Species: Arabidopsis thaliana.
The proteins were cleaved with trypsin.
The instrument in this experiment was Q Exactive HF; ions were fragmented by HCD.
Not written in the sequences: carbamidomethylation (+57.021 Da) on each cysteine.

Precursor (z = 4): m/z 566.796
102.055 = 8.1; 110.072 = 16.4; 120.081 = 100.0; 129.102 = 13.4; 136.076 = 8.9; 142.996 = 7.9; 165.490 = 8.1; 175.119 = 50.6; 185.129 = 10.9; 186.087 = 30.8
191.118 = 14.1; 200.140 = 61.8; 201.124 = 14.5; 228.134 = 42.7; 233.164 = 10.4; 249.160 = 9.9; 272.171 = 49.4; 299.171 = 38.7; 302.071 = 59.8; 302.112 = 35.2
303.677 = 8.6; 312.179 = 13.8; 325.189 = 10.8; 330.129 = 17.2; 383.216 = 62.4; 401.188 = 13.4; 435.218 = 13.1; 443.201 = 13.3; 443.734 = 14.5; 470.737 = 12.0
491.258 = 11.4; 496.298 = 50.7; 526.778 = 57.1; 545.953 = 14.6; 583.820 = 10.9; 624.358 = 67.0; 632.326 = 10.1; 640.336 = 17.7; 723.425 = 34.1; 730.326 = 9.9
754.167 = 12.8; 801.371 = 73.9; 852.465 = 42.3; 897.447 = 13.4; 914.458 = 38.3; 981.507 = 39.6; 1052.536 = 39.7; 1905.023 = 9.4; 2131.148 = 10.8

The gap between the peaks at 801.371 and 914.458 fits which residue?
The residue matching the gap of 113.087 is leucine or isoleucine (L/I), residue mass 113.084.

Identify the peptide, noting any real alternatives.
AFSHMLNLANLAEEVQIAHR (confidence 0.99)

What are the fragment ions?
mz,ion
102.055,immonium E
110.072,immonium H
120.081,immonium F
175.119,y1
185.129,int. LA
186.087,int. AN
191.118,a2
200.140,int. LN-CO
228.134,int. LN
299.171,int. NLA
312.179,y2
330.129,int. AEE
383.216,y3
401.188,b7++
443.201,b4
491.258,y8++
496.298,y4
526.778,y9++
624.358,y5
640.336,y11++
723.425,y6
801.371,b7
852.465,y7
914.458,b8
981.507,y8
1052.536,y9

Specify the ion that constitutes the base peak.
The ion observed at m/z 120.081 is immonium F. It represents the immonium ion of phenylalanine.

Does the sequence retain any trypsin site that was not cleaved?
No, none.